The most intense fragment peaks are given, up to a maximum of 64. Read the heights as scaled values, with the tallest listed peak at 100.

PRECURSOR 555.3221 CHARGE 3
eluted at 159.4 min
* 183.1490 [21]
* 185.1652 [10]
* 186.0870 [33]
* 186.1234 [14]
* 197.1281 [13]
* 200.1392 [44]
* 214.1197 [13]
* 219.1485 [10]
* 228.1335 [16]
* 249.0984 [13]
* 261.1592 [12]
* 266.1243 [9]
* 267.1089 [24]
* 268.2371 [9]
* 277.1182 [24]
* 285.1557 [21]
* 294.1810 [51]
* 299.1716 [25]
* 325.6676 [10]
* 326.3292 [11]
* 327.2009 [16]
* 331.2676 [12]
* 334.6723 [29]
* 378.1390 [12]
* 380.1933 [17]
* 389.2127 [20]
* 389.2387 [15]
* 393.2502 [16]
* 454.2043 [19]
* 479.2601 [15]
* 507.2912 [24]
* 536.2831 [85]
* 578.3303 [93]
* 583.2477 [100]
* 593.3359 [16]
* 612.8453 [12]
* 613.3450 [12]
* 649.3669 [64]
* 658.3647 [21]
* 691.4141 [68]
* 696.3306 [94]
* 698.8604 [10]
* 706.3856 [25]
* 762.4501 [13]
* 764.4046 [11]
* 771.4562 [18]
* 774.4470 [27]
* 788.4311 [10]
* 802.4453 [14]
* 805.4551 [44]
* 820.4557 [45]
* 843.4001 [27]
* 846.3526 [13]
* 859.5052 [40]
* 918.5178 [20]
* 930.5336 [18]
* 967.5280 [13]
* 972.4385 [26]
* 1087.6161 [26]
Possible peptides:
* NLVIHEVPIIFVDR - 0.99
Monoisotopic mass: 1662.9457 Da
Precursor error: -0.8 ppm
Cleavages seen: 10 of 13
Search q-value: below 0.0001
Protein match: Dolichol-phosphate mannosyltransferase (CT2018, Q8KAY2)
Protein positions: 198-211
Species: Chlorobaculum tepidum
Measured neutral mass: 1662.944 Da
Identified fragments: 389.2127 = y3, 536.2831 = y4, 649.3669 = y5, 762.4501 = y6, 859.5052 = y7, 1087.6161 = y9, 612.8453 = y10(2+), 228.1335 = b2, 327.2009 = b3, 706.3856 = b6, 805.4551 = b7, 788.4311 = b7-17, 200.1392 = a2, 380.1933 = IHE internal, 479.2601 = VIHE internal, 613.3450 = y10(2+) isotope
Probably mixed in: STQHEIFELANVFK (3+), giving 294.1810 = y2, 393.2502 = y3, 454.2043 = b4, 507.2912 = y4, 578.3303 = y5, 583.2477 = b5, 691.4141 = y6, 696.3306 = b6, 820.4557 = y7, 843.4001 = b7, 967.5280 = y8, 972.4385 = b8

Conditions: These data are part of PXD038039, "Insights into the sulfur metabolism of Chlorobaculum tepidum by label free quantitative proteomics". The sample was taken from Chlorobaculum tepidum TLS. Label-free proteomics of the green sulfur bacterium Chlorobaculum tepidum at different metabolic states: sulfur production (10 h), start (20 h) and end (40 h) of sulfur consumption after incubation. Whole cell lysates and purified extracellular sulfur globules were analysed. Proteolysis was carried out with trypsin. Fragmentation method: HCD.